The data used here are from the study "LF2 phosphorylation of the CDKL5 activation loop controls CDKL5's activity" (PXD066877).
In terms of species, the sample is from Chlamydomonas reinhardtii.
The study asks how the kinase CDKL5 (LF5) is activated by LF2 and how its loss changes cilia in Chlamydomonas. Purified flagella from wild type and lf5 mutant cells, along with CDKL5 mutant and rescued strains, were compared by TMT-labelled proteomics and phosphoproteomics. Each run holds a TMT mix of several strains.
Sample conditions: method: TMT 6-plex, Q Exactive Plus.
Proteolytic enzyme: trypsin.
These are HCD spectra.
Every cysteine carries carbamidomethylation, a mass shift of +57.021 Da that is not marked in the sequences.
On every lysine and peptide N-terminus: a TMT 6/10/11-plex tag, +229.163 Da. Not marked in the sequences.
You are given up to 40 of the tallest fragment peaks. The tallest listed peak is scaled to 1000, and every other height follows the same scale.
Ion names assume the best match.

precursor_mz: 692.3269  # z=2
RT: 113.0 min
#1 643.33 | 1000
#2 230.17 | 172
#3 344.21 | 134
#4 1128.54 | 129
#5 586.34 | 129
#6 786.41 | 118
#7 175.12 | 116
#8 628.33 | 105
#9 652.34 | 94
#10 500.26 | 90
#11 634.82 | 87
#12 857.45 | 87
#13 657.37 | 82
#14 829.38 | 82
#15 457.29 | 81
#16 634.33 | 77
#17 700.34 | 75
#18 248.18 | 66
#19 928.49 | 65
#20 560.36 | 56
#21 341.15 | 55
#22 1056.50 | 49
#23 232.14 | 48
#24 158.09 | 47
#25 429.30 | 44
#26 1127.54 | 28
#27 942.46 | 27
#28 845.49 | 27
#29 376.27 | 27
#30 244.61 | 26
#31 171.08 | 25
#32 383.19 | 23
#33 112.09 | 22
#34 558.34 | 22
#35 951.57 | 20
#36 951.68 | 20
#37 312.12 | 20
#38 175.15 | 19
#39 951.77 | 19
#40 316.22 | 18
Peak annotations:
y1 +R: 175.12
y2 +G: 232.14
b1 +N: 344.21
b2 +L: 457.29
b3 +E: 586.34
b4 +A: 657.37
b5 +E: 786.41
b6 +A: 857.45
b7 +A: 928.49
y1-NH3: 158.09
y6-H3PO4: 500.26
y8-H3PO4: 700.34
y9-H3PO4: 829.38
y10-H3PO4: 942.46
a1: 316.22
a2: 429.30
a3: 558.34
prec-H3PO4++: 643.33
immonium R-NH3: 112.09
intact tag: 230.17
ID: NLEAEAAGS[Phospho]GR, 0.99
Mods: phosphorylation on S9
Elemental formula: C50[13C]4H92N16[15N]O23P
Calculated mass: 1382.6394 Da
Mass error: -0.1 ppm
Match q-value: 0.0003
Neutral mass: 1382.639 Da